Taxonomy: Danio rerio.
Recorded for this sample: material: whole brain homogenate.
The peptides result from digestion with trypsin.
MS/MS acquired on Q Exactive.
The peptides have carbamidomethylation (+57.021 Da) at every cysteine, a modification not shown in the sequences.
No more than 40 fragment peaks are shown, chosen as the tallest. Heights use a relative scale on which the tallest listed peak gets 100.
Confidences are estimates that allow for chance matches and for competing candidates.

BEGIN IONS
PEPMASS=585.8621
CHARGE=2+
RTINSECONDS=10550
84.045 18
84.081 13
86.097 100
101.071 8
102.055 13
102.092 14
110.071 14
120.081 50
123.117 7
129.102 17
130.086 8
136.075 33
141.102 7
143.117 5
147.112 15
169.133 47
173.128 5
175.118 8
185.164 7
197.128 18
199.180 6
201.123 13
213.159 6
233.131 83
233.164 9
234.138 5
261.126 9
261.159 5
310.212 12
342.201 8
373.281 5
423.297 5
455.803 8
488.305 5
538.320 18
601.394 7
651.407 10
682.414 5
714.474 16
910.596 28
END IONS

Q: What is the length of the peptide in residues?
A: Number of residues: 10.

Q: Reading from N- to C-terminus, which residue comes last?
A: Lysine, symbol K.

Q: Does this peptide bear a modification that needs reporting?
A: Yes, the peptide has oxidation on M1.

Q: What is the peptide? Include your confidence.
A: M(+15.99)LPVILDLLK (prob. 0.99)

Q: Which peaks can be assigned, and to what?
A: 147.112 -> y_1 | 373.281 -> y_3 | 488.305 -> y_4 | 601.394 -> y_5 | 714.474 -> y_6 | 910.596 -> y_8 | 455.803 -> y_8^2+ | 261.126 -> b_2 | 129.102 -> y_1-H2O | 130.086 -> y_1-NH3 | 197.128 -> b_2-CH4SO | 233.131 -> a_2 | 185.164 -> internal VI-CO | 213.159 -> internal VI | 310.212 -> internal LPV | 342.201 -> internal ILD | 423.297 -> internal LPVI | 538.320 -> internal PVILD | 651.407 -> internal PVILDL | 84.081 -> imm(K-NH3) | 86.097 -> imm(L/I)

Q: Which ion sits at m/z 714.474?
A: The ion at m/z 714.474 is y_6, corresponding to the last 6 residues (ILDLLK), charge 1+.

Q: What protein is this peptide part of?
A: Plakophilin-3a isoform X1 (pkp3a, A0AC58IUL9), residues 725 to 734.